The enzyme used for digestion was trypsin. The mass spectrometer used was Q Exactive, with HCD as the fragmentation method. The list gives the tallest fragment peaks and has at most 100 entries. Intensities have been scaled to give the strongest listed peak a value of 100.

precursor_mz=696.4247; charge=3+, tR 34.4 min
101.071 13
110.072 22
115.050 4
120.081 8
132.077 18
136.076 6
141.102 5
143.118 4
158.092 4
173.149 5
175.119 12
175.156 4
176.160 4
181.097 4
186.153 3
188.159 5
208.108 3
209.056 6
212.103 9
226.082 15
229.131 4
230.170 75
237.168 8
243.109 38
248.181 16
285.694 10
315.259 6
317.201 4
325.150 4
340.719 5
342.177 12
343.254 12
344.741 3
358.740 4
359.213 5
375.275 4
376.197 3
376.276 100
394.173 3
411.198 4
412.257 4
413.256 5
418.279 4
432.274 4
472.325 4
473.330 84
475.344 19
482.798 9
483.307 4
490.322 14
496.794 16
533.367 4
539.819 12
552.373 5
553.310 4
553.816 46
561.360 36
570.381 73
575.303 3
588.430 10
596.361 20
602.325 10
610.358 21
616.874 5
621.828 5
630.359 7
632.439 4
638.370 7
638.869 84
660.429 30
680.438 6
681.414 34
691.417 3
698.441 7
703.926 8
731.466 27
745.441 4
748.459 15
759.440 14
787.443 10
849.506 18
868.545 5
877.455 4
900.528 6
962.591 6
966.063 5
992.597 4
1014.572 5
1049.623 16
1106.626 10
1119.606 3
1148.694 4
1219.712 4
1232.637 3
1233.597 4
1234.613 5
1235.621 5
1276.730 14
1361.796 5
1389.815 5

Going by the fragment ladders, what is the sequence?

Precursor at m/z 696.4247 and 3+, hence neutral mass 2086.252 Da.

y-ion series, C-terminus onward, starting at 19.018 (water plus a proton):
y1 376.276: +357.258 = K(+229.16)
y2 473.330: +97.054 = P
y3 570.381: +97.051 = P
y4 698.441: +128.060 = Q
y6 868.545: +170.104 = perhaps A + V, or G + L/I (order unknown)
Intact peptide (MH+) less the final y ion: 1218.71 = an unread stretch

With a proton (1.007) as the starting point, the b ladder from the N-terminus reads:
b1 359.213: +358.206 = E with the terminal +229.16
b(n) 1106.626: +747.413 = an unread stretch
b(n) 1219.712: +113.086 = L/I
b(n) 1276.730: +57.018 = G
b(n) 1389.815: +113.085 = L/I

From these steps alone: (tmt)-E[gap 747.413]LGLQPPK(tmt). I and L are not distinguished.

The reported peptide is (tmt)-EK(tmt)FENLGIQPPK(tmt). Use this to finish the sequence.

- K(tmt)FEN: calculated 747.412, observed 747.413
Whole peptide: calculated 2086.240 Da, measured 2086.252.

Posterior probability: 90%
Interpreted peaks: 101.07 = immonium Q, 120.08 = immonium F, 230.17 = cleaved tag, 237.17 = y2(2+), 285.69 = y3(2+), 358.74 = b2(2+), 359.21 = b1, 376.28 = y1, 412.26 = LGIQ internal, 432.27 = b3(2+), 473.33 = y2, 496.79 = b4(2+), 552.37 = y3-H2O, 553.82 = b5(2+), 570.38 = y3, 610.36 = b6(2+), 630.36 = b7-NH3(2+), 638.87 = b7(2+), 681.41 = y4-NH3, 698.44 = y4, 759.44 = b9(2+), 868.55 = y6, 1106.63 = b5, 1219.71 = b6, 1276.73 = b7, 1389.82 = b8